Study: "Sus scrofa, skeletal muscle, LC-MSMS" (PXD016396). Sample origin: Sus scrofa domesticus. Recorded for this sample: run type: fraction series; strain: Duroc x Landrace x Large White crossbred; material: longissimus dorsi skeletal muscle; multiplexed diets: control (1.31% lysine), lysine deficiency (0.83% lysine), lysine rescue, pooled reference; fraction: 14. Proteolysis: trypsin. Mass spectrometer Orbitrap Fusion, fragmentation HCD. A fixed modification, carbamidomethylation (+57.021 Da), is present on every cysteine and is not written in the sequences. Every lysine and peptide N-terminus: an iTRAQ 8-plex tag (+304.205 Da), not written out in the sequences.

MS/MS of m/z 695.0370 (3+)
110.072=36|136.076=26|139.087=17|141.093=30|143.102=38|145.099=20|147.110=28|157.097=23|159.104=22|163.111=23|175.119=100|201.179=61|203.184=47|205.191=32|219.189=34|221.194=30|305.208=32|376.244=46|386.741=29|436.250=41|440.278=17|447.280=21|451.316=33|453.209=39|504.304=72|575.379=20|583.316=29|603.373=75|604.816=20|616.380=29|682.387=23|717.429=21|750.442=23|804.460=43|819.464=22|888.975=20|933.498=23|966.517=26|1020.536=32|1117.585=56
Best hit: AAGVFSEPSESTGAITVR
Est. probability: 99%
Modified residues: only the fixed ones
Chemical formula: C83[13C]7H147N24[15N]O31
Mass error: -0.4 ppm
Cleavages seen: 12 of 17
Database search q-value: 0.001
Neutral mass: 2082.089 Da
Residues whose order the peaks leave open: S6-E7, G13-V17
Ion assignments: 175.12 [y1+], 616.38 [y6+], 717.43 [y7+], 804.46 [y8+], 933.50 [y9+], 1020.54 [y10+], 1117.59 [y11+], 376.24 [b1+], 447.28 [b2+], 504.30 [b3+], 603.37 [b4+], 750.44 [b5+], 966.52 [b7+], 819.46 [b6-H2O+], 575.38 [a4+], 157.10 [internal GV]